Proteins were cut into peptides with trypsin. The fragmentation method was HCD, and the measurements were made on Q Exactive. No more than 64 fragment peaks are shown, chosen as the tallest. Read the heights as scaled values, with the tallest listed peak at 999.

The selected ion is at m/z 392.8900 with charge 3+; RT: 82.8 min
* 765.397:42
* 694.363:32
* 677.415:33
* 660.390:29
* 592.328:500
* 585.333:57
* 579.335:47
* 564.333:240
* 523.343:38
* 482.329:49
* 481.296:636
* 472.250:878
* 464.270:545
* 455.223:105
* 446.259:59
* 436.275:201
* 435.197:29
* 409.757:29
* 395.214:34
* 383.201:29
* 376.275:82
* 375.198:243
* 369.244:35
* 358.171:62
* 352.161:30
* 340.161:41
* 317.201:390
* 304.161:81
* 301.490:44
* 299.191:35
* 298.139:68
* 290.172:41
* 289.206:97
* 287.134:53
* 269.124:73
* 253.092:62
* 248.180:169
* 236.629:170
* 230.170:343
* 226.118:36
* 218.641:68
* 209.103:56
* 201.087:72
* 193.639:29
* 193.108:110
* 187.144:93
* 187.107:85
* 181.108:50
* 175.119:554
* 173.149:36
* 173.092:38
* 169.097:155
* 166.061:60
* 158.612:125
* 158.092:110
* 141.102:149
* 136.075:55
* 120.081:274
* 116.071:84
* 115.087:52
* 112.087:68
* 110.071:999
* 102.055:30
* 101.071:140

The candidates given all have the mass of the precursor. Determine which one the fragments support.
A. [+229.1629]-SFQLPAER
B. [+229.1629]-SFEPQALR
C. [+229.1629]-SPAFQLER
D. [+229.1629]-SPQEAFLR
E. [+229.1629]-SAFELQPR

Final answer: A, [+229.1629]-SFQLPAER.

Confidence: 0.99
Annotated peaks: 101.071 = Imm-Q; 102.055 = Imm-E; 112.087 = Imm-R-NH3; 120.081 = Imm-F; 141.102 = int PA-CO; 158.092 = y1-NH3; 169.097 = int PA; 173.092 = int AE-CO; 175.119 = y1; 201.087 = int AE; 230.170 = intact tag; 236.629 = y4²⁺; 287.134 = y2-NH3; 289.206 = a1; 298.139 = int PAE; 304.161 = y2; 317.201 = b1; 358.171 = y3-NH3; 375.198 = y3; 436.275 = a2; 446.259 = b2-H2O; 455.223 = y4-NH3; 464.270 = b2; 472.250 = y4; 564.333 = a3; 585.333 = y5; 592.328 = b3